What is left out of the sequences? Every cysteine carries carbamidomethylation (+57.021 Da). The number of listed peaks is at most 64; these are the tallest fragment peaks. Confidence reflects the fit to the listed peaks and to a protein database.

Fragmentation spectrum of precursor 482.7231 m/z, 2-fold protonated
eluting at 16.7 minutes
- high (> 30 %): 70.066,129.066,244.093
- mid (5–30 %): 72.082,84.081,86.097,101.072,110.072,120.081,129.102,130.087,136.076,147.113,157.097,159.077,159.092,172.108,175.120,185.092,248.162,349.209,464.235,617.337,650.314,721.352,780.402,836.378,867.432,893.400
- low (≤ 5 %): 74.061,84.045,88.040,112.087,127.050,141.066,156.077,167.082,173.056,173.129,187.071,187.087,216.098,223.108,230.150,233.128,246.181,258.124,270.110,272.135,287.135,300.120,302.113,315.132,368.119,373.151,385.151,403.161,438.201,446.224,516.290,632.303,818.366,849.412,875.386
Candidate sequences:
1. AGDAWDTTK - 0.99
Formula: C41H61N11O16; Mass error: +1.9 ppm; Intensity explained: 53%; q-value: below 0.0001; Measured neutral mass: 963.432 Da; Order not shown by the fragments: none
Annotation:
ion	m/z
imm(T)	74.061
imm(K-NH3)	84.081
imm(D)	88.040
a2	101.072
b2	129.066
y1-H2O	129.102
y1-NH3	130.087
y1	147.113
int(DA-CO)	159.077
imm(W)	159.092
int(GD)	173.056
int(DA)	187.071
a3	216.098
y2-H2O	230.150
b3	244.093
y2	248.162
int(AW)	258.124
a4	287.135
int(WD)	302.113
b4	315.132
y3	349.209
int(DAW)	373.151
int(WDT-H2O)	385.151
int(WDT)	403.161
y8-H2O++	438.201
y4-H2O	446.224
y4	464.235
y5-H2O	632.303
y5	650.314
y6	721.352
y7-H2O	818.366
y7	836.378
y8-H2O	875.386
y8	893.400

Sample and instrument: Protease for the digest: trypsin. Fragmentation: HCD.